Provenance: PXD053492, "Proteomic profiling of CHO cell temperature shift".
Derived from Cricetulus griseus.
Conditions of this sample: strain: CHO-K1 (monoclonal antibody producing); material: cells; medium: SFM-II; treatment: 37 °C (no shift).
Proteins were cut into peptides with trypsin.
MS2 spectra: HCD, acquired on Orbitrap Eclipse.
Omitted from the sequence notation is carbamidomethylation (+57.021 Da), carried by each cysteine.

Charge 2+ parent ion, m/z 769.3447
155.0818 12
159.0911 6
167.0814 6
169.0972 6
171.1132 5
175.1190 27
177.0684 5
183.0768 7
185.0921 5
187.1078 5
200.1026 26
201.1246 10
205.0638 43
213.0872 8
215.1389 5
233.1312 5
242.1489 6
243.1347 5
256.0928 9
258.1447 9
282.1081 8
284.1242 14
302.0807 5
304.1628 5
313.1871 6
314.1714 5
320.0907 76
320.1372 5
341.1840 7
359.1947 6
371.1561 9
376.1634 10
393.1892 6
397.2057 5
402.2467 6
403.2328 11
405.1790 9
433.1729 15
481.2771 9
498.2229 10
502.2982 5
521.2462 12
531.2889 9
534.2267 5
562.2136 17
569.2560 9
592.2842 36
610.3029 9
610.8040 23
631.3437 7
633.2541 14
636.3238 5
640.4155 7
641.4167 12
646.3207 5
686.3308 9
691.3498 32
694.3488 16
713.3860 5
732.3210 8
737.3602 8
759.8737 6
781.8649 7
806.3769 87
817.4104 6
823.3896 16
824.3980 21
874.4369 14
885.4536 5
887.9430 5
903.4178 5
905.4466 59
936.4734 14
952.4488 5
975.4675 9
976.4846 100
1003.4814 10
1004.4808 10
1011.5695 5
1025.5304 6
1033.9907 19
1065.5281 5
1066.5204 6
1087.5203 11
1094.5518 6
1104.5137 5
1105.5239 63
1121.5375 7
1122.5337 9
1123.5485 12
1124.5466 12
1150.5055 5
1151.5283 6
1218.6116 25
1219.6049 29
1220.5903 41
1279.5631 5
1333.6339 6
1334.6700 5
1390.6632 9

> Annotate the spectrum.
y(1) +R (175.1190); y(2) +W(+31.99) (393.1892); y(3) +Q (521.2462); y(4) +A (592.2842); y(5) +V (691.3498); y(6) +D (806.3769); y(7) +V (905.4466); y(8) +A (976.4846); y(9) +E (1105.5239); y(10) +L (1218.6116); y(11) +D (1333.6339); y(12) +G (1390.6632); b(2) +M(+15.99)G (205.0638); b(3) +D (320.0907); b(4) +L (433.1729); b(5) +E (562.2136); b(6) +A (633.2541); b(7) +V (732.3210); y(2)-NH3 (376.1634); y(9)-H2O (1087.5203); b(3)-CH4SO (256.0928); b(3)-H2O (302.0807); b(6)-CH4SO (569.2560); a(2) (177.0684); a(4) (405.1790); AV internal (171.1132); AQ internal (200.1026); LE-CO internal (215.1389); LE internal (243.1347); LEA internal (314.1714); imm(W) (159.0911); y(10) iso1 (1219.6049)

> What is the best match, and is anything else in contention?
M(+15.99)GDLEAVDVAQW(+31.99)R
Match confidence: 0.90

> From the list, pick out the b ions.
b2, b3, b4, b5, b6 and b7.